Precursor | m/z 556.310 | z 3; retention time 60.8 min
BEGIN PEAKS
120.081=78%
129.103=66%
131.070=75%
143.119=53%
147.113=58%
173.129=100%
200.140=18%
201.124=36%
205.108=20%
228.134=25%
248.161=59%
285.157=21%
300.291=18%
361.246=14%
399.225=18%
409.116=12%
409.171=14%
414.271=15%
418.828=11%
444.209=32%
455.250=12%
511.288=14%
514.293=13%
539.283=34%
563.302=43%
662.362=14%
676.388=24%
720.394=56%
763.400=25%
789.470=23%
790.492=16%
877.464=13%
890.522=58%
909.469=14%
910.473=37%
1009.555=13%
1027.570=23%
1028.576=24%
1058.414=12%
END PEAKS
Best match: GGIGNIQHTLISDITK
P(correct): 99%
Competing matches: -
Elemental formula: C72H123N21O24 | Bonds covered: 10 of 15 | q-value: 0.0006 | Source protein: 2-Cys peroxiredoxin (tpx1, Q9N699) | Protein positions: 93-108 | Observed mass: 1665.908 Da | Order not shown by the fragments: G1-I3, N5-Q7, S12-D13
Annotation: 129.103 -> y1-H2O, 147.113 -> y1, 200.140 -> a3, 228.134 -> b3, 248.161 -> y2, 285.157 -> b4, 361.246 -> y3, 514.293 -> y9++, 563.302 -> y5, 676.388 -> y6, 720.394 -> y13++, 789.470 -> y7, 890.522 -> y8, 1009.555 -> y9-H2O, 1027.570 -> y9, 1028.576 -> y9 isotope

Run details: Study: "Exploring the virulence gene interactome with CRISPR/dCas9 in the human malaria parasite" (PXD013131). Sample source (organism): Plasmodium falciparum 3D7. Sample conditions: strain: 3D7. The peptides come from proteins digested with trypsin. Mass spectrometer Q Exactive HF-X, fragmentation HCD.